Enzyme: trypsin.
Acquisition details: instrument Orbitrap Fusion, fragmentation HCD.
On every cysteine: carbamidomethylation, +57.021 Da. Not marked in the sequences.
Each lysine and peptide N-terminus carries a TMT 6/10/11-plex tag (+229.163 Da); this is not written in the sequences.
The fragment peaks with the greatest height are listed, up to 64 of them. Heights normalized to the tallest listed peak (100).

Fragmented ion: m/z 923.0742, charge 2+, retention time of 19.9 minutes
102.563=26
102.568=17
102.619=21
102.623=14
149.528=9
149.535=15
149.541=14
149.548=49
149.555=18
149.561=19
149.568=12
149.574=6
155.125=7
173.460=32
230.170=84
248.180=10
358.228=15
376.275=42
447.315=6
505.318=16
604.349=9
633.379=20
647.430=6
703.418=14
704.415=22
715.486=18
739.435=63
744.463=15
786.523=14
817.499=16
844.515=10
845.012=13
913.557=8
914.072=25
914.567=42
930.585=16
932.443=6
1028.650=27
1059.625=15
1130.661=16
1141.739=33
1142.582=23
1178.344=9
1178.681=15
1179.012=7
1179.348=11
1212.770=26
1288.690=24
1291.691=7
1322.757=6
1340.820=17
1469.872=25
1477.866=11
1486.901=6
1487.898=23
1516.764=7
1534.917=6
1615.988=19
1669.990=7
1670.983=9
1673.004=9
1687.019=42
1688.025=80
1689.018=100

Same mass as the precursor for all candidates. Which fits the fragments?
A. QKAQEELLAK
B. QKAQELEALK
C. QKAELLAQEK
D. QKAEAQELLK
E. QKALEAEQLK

QKAELLAQEK, labeled C.

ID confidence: high, 99%
Peak identities: y1 at 376.275, y2 at 505.318, y3 at 633.379, y4 at 704.415, y5 at 817.499, y6 at 930.585, y7 at 1059.625, y8 at 1130.661, y9++ at 744.463, b1 at 358.228, b2 at 715.486, b3 at 786.523, b5 at 1028.650, b6 at 1141.739, b7 at 1212.770, b8 at 1340.820, b9 at 1469.872, y6-NH3 at 913.557, p-H2O++ at 914.072, p-NH3++ at 914.567, tag ion at 230.170